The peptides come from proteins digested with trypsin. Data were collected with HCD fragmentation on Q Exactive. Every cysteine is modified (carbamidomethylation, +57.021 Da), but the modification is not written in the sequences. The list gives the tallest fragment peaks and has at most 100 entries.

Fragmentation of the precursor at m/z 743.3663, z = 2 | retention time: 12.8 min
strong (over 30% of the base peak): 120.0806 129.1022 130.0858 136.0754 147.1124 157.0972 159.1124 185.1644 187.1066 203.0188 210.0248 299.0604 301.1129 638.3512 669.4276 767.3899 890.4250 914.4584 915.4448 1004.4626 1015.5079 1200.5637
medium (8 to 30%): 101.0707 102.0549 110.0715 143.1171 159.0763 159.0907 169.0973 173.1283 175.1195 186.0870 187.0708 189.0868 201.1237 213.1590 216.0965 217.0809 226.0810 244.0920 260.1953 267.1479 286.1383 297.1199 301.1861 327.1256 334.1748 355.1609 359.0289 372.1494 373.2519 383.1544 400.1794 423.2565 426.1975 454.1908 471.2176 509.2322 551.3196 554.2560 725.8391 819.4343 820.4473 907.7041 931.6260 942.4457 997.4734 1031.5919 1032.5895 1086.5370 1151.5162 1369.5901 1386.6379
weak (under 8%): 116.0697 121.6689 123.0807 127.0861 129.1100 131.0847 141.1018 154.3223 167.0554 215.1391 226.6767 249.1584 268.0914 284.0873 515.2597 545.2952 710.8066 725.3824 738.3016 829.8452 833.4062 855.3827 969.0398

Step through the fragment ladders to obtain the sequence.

The precursor m/z of 743.3663 at charge 2+ translates to a neutral mass of 1484.718 Da.

y ladder, read from the C-terminal end, beginning with water plus a proton (19.018):
y1 147.1124: +128.0946 = K
y2 260.1953: +113.0829 = L/I
y3 423.2565: +163.0612 = Y
y4 551.3196: +128.0631 = Q
y5 638.3512: +87.0316 = S
y6 767.3899: +129.0387 = E
y7 914.4584: +147.0685 = F
y8 1015.5079: +101.0495 = T
y9 1086.5370: +71.0291 = A
y? 1386.6379: +300.1009 = residues not identified by this step
From: last y ion; to: whole peptide (MH+); difference: 99.09 = V

The b-ion series, read from the N-terminus, with a start of 1.007 (one proton):
b? 157.0972: +156.0899 = tentatively R, or G + V, order unknown
b? 286.1383: +129.0411 = E
b? 400.1794: +114.0411 = N
b? 471.2176: +71.0382 = A

Joining the ladders at b 157.0972 and y 1386.6379: 57.00 = G

VGENATFESQYLK matches; calculated mass 1484.715 Da. Telling L from I takes more than these masses.

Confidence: confident, 99%
Fragment matches: 120.0806 is F immonium; 1015.5079 is y8; 914.4584 is y7; 147.1124 is y1; 638.3512 is y5; 129.1022 is a2; 767.3899 is y6; 157.0972 is b2; 136.0754 is Y immonium; 301.1129 is int GEN; 130.0858 is y1-17; 423.2565 is y3; 383.1544 is b4-17; 260.1953 is y2; 187.0708 is int GE; 1086.5370 is y9; 286.1383 is b3; 102.0549 is E immonium; 189.0868 is int ES-28; 159.0763 is int GE-28; 216.0965 is int SQ; 101.0707 is Q immonium; 471.2176 is b5; 217.0809 is int ES; 554.2560 is b6-18; 1386.6379 is y12; 400.1794 is b4; 226.0810 is int EN-18; 186.0870 is int NA; 551.3196 is y4; 372.1494 is int GENA; 244.0920 is int EN; 454.1908 is b5-17